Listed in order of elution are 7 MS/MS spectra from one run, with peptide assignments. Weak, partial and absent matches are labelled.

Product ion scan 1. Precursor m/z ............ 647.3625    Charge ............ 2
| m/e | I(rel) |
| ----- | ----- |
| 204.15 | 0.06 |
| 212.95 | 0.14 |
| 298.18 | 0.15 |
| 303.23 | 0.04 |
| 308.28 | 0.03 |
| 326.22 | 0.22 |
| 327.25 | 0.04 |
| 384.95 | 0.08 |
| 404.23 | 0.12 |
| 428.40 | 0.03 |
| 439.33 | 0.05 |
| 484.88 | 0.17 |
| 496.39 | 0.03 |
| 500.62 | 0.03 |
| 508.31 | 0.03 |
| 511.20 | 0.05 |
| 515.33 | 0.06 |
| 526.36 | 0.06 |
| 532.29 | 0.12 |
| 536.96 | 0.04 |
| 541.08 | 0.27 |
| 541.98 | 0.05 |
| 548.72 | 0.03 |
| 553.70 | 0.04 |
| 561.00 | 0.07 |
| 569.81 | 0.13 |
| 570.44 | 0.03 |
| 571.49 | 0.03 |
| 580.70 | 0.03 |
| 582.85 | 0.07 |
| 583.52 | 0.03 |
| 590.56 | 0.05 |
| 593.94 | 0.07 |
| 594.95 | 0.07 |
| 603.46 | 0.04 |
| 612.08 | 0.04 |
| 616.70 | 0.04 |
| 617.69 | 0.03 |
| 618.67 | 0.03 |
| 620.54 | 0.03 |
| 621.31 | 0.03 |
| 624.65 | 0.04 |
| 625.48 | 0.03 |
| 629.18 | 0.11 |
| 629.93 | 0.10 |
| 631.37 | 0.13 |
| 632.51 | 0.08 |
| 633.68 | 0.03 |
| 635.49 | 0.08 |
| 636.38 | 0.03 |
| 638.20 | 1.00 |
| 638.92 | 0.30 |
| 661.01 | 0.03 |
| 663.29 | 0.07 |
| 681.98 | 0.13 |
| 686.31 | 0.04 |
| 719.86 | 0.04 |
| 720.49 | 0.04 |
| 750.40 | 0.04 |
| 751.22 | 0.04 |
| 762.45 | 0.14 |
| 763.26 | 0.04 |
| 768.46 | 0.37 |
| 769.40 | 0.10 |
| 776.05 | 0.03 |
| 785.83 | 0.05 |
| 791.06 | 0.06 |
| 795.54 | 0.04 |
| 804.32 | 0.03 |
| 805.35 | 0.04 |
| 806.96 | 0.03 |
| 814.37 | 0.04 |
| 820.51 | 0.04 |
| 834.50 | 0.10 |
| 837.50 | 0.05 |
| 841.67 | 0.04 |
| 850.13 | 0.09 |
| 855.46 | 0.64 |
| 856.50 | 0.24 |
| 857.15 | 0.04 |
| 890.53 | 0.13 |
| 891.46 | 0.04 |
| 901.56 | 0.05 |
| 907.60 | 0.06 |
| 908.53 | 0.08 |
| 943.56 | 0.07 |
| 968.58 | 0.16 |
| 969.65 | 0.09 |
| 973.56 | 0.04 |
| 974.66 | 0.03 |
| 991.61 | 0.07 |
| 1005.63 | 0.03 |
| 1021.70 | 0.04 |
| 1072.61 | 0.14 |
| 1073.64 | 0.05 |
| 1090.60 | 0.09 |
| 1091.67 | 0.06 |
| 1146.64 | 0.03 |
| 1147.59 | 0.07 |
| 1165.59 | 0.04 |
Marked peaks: 204.15 y2; 212.95 b2; 298.18 a3; 303.23 y3; 326.22 b3; 404.23 y4; 439.33 b4; 484.88 y9 2+; 508.31 b5-H2O; 515.33 y5-NH3; 526.36 b5; 532.29 y5; 569.81 y11 2+; 631.37 y6; 638.20 precursor-H2O 2+; 663.29 b6; 750.40 y7-H2O; 762.45 b7; 763.26 b7 iso1; 768.46 y7; 769.40 y7 iso1; 837.50 y8-H2O; 855.46 y8; 856.50 y8 iso1; 890.53 b8; 891.46 b8 iso1; 968.58 y9; 969.65 y9 iso1; 973.56 b9-H2O; 974.66 b9-H2O iso1; 991.61 b9; 1072.61 b10-H2O; 1090.60 b10; 1091.67 b10 iso1; 1147.59 b11
Candidate: [+26.0157]-EGLLSHVQTVGK, good
Theoretical neutral mass: 1292.7089 Da
Residues whose order the peaks leave open: none

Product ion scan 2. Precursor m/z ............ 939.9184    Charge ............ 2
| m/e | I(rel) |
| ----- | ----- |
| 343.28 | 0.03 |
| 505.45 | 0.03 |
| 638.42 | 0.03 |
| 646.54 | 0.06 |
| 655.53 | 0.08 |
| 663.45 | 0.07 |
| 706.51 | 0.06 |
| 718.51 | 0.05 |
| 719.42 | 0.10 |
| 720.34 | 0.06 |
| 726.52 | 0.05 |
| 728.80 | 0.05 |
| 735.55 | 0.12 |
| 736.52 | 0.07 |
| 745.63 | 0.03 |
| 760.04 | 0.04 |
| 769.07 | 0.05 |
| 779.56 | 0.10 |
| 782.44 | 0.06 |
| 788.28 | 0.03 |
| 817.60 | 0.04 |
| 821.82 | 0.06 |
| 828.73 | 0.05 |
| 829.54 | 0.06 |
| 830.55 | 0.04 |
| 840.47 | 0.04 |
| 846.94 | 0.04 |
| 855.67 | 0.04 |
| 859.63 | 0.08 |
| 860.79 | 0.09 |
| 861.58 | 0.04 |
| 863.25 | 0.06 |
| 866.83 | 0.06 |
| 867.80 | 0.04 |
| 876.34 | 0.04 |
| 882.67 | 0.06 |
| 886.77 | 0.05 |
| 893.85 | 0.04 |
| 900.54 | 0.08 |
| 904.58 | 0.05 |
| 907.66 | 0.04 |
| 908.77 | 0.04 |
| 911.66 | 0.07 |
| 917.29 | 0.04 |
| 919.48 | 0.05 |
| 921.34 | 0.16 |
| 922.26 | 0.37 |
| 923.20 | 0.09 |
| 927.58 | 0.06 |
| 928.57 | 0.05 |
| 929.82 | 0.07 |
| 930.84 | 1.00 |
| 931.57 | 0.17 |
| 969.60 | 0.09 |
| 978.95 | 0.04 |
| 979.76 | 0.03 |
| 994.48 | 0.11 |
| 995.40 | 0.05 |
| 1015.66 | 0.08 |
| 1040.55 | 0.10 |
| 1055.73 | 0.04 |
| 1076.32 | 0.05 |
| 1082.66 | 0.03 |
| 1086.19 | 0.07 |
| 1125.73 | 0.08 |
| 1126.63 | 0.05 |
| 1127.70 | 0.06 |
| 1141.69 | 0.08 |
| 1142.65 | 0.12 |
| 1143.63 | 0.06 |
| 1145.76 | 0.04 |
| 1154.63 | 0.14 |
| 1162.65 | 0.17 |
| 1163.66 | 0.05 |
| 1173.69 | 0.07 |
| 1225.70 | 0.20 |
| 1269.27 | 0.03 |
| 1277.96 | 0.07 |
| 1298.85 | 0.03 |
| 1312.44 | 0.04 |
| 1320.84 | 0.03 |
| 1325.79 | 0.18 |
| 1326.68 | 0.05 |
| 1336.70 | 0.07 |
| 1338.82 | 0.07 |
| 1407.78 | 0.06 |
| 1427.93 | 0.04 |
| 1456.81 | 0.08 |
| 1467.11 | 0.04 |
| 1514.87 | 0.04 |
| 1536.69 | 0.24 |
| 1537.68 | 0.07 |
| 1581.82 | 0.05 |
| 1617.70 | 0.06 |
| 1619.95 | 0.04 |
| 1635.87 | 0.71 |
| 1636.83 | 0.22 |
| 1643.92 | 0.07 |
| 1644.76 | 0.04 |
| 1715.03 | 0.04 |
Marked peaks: 343.28 y3; 663.45 y10 2+; 706.51 y6; 779.56 y12 2+; 900.54 y7; 930.84 precursor-H2O 2+; 1015.66 y8; 1162.65 y9; 1163.66 y9 iso1; 1173.69 b9; 1325.79 y10; 1326.68 y10 iso1; 1336.70 b10; 1407.78 b11; 1456.81 y11; 1536.69 b12; 1537.68 b12 iso1; 1617.70 b13-H2O; 1635.87 b13; 1636.83 b13 iso1
Candidate: GTYTMYFDH[+57.0215]YAEVPK, good
Chemical formula: C87H119N19O26S
Theoretical neutral mass: 1877.8294 Da
Residues whose order the peaks leave open: G1-Y3, P14-K15

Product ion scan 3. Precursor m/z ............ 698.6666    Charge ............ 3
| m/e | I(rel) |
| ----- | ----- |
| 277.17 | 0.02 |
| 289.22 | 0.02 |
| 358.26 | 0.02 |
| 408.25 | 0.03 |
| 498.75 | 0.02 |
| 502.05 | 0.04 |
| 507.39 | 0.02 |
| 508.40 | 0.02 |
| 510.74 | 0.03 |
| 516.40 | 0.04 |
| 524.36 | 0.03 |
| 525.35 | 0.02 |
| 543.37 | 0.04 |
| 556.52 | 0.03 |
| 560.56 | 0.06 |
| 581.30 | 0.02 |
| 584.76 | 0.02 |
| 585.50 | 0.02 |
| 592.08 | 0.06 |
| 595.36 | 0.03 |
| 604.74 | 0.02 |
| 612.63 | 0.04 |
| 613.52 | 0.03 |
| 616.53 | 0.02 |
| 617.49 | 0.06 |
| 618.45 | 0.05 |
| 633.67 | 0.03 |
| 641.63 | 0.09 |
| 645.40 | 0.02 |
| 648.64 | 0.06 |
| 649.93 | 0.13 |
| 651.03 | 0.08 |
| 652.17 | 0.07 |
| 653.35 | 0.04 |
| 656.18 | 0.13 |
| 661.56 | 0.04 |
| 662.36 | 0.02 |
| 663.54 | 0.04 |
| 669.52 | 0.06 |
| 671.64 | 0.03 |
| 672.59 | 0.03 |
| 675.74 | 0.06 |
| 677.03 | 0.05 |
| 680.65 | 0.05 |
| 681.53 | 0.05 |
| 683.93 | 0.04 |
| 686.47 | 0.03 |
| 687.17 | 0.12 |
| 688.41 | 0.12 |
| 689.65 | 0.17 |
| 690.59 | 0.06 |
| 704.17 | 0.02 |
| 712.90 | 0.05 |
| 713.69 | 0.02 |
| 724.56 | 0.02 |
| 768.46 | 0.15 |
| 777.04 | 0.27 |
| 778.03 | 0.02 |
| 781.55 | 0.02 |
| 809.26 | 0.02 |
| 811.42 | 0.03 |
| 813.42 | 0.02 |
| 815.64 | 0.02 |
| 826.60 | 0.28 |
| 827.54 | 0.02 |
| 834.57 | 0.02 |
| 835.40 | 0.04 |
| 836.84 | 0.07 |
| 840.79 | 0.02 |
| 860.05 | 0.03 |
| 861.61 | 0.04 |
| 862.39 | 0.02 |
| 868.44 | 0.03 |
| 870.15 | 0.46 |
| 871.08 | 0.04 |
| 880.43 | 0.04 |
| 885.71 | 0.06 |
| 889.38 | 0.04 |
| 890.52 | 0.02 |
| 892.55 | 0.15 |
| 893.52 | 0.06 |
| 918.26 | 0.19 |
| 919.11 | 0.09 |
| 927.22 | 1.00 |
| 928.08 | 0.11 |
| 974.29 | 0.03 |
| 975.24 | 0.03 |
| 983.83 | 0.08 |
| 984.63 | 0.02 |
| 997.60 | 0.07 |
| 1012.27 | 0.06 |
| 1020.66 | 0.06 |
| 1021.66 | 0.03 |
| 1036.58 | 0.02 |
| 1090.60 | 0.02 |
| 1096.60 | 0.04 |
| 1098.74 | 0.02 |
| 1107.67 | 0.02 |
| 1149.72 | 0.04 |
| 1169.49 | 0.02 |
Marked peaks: 581.30 y4; 656.18 y17 3+; 777.04 y13 2+; 826.60 y14 2+; 868.44 y7; 870.15 y15 2+; 918.26 y16-H2O 2+ or y16-NH3 2+; 927.22 y16 2+; 983.83 y17 2+
Candidate: AGINSVQELADKSEADMM[+57.0215]K, tentative; AGINSVQELADKSEADM[+57.0215]MK, speculative; AGINSVQELADKSEAD[+57.0215]MMK, speculative

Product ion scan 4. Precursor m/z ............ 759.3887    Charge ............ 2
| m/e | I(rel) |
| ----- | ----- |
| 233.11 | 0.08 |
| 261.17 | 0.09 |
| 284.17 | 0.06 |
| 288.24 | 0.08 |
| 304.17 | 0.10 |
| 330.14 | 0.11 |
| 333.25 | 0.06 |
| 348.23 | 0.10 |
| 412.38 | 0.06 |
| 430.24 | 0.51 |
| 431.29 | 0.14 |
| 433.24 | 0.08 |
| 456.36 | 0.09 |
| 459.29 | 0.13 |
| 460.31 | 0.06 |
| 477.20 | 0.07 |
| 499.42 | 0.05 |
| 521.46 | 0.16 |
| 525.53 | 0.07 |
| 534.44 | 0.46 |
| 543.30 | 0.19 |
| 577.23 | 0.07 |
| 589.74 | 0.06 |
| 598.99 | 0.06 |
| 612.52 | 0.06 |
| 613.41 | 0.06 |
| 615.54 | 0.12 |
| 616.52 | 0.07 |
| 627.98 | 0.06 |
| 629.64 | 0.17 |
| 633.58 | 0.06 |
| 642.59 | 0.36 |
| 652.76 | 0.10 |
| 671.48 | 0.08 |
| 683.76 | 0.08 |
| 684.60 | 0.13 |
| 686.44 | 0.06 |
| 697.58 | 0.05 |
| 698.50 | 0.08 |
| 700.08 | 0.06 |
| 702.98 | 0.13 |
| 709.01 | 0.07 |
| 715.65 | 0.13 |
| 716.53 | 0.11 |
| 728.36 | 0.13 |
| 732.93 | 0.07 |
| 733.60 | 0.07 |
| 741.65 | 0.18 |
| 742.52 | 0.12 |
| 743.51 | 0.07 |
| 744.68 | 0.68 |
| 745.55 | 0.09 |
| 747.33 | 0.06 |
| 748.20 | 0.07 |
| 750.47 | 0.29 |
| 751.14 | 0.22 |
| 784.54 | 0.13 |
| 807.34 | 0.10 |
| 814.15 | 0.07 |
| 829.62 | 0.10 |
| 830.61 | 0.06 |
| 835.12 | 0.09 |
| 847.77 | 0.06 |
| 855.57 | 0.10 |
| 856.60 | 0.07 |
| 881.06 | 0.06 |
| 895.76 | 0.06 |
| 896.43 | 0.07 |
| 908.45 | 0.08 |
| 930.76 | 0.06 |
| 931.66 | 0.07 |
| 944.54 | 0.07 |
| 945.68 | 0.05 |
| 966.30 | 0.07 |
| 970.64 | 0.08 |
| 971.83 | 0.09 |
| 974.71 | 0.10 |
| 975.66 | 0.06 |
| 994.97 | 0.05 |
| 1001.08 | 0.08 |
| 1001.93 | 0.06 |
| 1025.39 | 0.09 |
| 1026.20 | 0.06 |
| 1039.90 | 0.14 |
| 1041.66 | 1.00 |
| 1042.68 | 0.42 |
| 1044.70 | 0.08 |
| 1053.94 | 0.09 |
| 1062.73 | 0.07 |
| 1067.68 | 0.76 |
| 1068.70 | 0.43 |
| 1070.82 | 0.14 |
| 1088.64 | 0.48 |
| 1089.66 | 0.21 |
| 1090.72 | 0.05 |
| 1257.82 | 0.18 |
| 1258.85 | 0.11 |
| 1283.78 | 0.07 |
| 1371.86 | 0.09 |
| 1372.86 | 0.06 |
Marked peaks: 233.11 a2; 261.17 b2; 330.14 b3-H2O; 333.25 y2; 348.23 b3; 412.38 y3-H2O; 430.24 y3; 431.29 y3 iso1; 459.29 b4-H2O; 477.20 b4; 521.46 y9 2+; 543.30 y4; 629.64 y11 2+; 702.98 y12 2+; 750.47 precursor-H2O 2+; 829.62 y7; 830.61 y7 iso1; 944.54 y8; 945.68 y8 iso1; 1041.66 y9; 1042.68 y9 iso1; 1088.64 b10; 1089.66 b10 iso1; 1257.82 y11; 1258.85 y11 iso1; 1371.86 b12; 1372.86 b12 iso1
Candidate: [+26.0157]-SFSEPDASKLPWK, fair

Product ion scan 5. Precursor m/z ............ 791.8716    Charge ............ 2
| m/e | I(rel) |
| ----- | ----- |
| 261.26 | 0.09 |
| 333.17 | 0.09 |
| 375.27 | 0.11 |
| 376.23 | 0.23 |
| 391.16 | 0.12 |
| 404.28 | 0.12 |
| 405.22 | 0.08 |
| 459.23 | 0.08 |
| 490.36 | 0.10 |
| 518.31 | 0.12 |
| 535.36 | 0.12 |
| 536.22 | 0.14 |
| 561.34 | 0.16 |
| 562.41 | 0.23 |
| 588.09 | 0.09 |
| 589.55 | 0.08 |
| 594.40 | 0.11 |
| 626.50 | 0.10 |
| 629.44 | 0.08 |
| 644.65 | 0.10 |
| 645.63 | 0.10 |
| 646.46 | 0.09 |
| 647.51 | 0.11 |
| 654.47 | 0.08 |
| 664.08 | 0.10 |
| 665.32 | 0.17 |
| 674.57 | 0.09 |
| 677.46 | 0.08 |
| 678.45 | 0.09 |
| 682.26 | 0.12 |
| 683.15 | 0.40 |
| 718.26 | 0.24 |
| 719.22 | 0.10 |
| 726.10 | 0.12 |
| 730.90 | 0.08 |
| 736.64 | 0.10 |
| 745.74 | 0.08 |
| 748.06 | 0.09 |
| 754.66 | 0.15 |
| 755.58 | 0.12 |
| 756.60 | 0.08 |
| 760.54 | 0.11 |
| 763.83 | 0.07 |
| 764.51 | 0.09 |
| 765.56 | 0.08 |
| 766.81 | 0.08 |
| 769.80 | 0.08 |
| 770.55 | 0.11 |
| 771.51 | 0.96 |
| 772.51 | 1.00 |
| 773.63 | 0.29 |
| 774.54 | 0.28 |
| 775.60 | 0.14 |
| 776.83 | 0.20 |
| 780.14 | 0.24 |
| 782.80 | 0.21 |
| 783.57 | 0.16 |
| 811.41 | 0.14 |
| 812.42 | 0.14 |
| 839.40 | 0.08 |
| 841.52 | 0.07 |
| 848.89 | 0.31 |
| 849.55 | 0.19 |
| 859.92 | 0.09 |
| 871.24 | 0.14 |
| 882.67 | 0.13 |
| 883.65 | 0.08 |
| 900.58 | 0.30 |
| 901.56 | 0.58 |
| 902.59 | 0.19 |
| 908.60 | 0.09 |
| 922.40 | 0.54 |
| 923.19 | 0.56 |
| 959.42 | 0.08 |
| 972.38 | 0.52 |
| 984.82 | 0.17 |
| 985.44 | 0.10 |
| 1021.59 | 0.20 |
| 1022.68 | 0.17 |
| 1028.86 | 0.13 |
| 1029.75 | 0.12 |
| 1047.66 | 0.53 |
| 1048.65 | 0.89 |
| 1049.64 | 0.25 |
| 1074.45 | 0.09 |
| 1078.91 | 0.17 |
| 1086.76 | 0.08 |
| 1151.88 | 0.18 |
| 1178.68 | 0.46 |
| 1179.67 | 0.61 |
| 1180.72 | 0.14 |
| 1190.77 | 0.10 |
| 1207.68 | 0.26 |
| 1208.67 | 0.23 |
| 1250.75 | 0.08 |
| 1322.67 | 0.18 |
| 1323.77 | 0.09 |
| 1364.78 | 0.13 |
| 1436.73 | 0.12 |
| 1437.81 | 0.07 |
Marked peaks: 261.26 y2; 333.17 b3; 376.23 y3; 404.28 b4; 518.31 b5-NH3; 535.36 b5; 562.41 y4; 654.47 a6; 683.15 y11 2+; 772.51 y6; 773.63 y6 iso1; 811.41 b7; 901.56 y7; 902.59 y7 iso1; 908.60 b8; 1021.59 b9; 1048.65 y8; 1049.64 y8 iso1; 1179.67 y9; 1180.72 y9 iso1; 1207.68 b10; 1208.67 b10 iso1; 1250.75 y10; 1322.67 b11; 1323.77 b11 iso1; 1364.78 y11; 1436.73 b12; 1437.81 b12 iso1
Candidate: FANAMFEPLWN[+0.9840]NK, good; FANAMFEPLWNN[+0.9840]K, speculative
Chemical formula: C74H103N17O20S
Theoretical neutral mass: 1581.7286 Da
Residues whose order the peaks leave open: F1-A2

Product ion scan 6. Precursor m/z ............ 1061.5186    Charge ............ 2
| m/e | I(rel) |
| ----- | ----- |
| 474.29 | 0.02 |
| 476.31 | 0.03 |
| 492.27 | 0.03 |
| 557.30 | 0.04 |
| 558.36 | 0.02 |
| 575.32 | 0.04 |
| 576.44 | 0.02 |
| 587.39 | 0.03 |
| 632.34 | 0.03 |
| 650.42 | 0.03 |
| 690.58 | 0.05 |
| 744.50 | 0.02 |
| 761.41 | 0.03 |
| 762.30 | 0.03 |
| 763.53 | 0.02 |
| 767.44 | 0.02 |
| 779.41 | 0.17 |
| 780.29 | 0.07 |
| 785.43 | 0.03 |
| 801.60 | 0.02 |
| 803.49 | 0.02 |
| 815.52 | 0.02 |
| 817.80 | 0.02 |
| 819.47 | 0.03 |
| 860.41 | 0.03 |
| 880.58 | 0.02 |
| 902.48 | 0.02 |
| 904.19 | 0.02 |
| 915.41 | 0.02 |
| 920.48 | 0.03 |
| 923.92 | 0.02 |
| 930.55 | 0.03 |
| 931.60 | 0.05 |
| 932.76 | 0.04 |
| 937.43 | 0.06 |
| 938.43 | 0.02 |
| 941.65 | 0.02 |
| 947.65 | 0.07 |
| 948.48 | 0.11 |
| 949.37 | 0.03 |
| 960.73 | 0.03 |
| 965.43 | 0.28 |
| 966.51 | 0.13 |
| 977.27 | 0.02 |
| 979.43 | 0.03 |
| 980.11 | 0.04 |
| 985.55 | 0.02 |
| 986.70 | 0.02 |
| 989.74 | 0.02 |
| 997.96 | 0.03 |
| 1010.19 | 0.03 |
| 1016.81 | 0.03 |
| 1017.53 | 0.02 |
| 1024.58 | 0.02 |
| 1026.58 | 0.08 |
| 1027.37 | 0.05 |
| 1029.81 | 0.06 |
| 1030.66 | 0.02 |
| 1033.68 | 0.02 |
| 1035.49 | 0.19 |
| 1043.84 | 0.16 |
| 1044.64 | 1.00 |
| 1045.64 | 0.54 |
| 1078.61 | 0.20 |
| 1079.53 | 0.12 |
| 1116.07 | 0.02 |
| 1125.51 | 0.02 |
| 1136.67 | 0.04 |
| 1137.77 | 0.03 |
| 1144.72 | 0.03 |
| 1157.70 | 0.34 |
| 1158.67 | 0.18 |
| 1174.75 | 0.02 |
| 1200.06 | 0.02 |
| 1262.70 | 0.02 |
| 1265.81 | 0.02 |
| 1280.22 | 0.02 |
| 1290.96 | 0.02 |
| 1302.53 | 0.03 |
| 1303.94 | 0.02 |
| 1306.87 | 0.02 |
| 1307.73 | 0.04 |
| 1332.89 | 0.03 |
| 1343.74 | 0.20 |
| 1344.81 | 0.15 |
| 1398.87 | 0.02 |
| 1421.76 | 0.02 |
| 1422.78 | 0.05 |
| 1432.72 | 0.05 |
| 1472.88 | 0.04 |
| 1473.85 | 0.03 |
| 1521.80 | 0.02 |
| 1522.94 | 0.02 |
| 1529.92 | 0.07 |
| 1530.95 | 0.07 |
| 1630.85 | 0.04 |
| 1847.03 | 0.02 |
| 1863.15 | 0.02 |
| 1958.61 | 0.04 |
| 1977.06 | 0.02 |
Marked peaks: 474.29 b4-H2O; 476.31 y4; 492.27 b4; 575.32 b5-H2O; 576.44 b5-H2O iso1; 632.34 b6-H2O; 650.42 b6; 690.58 y6; 761.41 b7-H2O; 779.41 b7; 780.29 b7 iso1; 819.47 y7; 930.55 y8-NH3; 937.43 a8; 947.65 y8; 948.48 b8-NH3; 949.37 b8-NH3 iso1; 965.43 b8; 966.51 b8 iso1; 1026.58 y9-H2O; 1044.64 y9; 1045.64 y9 iso1; 1078.61 b9; 1079.53 b9 iso1; 1157.70 y10; 1158.67 y10 iso1; 1343.74 y11; 1344.81 y11 iso1; 1432.72 b12; 1472.88 y12; 1473.85 y12 iso1; 1529.92 y13; 1530.95 y13 iso1; 1630.85 y14; 1977.06 y17-NH3
Candidate: [+57.0215]-AFDTTGEWLPQETLDTIK, good
Chemical formula: C95H144N22O33
Theoretical neutral mass: 2121.0266 Da
Residues whose order the peaks leave open: A1-T4, T13-L14, D15-K18

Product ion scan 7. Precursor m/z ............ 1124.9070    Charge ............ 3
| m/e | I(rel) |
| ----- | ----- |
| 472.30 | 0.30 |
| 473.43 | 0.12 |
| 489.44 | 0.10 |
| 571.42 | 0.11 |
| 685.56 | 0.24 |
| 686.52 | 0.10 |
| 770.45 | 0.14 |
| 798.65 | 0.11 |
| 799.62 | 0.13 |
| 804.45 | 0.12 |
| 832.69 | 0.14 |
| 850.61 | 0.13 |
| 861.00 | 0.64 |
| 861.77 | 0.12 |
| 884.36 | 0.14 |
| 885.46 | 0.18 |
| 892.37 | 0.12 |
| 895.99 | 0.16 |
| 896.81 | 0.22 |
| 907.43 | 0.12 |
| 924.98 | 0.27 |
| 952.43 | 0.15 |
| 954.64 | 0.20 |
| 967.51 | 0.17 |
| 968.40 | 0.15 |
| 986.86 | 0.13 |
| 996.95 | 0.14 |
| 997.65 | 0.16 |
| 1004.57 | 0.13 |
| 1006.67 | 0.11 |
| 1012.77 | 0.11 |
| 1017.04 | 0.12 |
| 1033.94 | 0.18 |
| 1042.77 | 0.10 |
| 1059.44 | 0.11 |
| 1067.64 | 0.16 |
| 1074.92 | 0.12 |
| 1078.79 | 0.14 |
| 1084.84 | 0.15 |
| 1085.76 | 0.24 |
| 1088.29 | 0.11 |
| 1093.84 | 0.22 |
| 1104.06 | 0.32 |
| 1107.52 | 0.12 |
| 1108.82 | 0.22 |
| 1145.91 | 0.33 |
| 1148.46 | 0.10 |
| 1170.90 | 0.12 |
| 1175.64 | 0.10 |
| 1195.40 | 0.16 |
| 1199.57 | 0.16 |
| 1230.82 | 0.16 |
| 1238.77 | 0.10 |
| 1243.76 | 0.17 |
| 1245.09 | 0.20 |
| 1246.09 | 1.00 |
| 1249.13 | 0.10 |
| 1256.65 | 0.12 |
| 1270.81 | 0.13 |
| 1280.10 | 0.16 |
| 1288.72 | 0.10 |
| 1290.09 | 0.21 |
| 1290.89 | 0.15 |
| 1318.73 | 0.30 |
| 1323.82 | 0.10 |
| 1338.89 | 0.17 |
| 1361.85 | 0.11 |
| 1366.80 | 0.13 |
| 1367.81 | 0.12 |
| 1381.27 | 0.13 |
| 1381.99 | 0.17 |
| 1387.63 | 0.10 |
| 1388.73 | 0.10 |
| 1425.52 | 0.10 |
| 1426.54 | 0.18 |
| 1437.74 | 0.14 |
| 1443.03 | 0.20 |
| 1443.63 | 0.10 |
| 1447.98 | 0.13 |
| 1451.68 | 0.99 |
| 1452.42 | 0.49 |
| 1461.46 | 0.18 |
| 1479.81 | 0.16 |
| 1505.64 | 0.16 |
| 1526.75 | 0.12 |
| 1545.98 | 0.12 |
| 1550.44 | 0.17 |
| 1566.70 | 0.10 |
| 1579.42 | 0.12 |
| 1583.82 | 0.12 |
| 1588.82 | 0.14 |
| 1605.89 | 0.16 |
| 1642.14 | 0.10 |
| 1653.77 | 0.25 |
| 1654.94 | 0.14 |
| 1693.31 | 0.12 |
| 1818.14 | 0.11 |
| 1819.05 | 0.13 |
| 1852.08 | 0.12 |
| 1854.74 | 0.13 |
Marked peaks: 472.30 y4; 473.43 y4 iso1; 571.42 y5; 685.56 y6; 686.52 y6 iso1; 798.65 y7; 861.00 y16 2+; 885.46 y8; 896.81 y17 2+; 924.98 y18 2+; 967.51 b10-NH3; 1006.67 y19 2+; 1088.29 y20 2+ or b21 2+; 1145.91 y21 2+; 1195.40 y22 2+; 1246.09 y23 2+; 1323.82 y25 2+; 1361.85 b13; 1451.68 b28 2+; 1605.89 y15-H2O
Candidate: ANSNLLNGVTVDYYGAPTPVQQ[+0.9840]LASINVPEAR, tentative; ANSNLLNGVTVDYYGAPTPVQ[+0.9840]QLASINVPEAR, speculative; ANSNLLN[+0.9840]GVTVDYYGAPTPVQQLASINVPEAR, speculative

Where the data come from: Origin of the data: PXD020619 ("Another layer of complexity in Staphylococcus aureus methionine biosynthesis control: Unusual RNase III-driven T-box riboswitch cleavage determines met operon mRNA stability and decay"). The origin of the sample is Staphylococcus aureus subsp. aureus str. Newman. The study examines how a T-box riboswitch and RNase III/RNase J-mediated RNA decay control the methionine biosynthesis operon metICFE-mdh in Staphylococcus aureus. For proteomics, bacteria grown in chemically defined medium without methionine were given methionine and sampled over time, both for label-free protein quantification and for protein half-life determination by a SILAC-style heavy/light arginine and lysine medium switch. Experimental condition: strain: Newman; material: cells; medium: chemically defined medium without methionine; treatment: methionine addition after methionine deprivation; dose: 10 mM methionine; time: 240 min after methionine addition; method: Orbitrap Elite, label-free. The digesting enzyme was trypsin. MS/MS fragmentation: CID. Fragment tolerance: 0.5 m/z.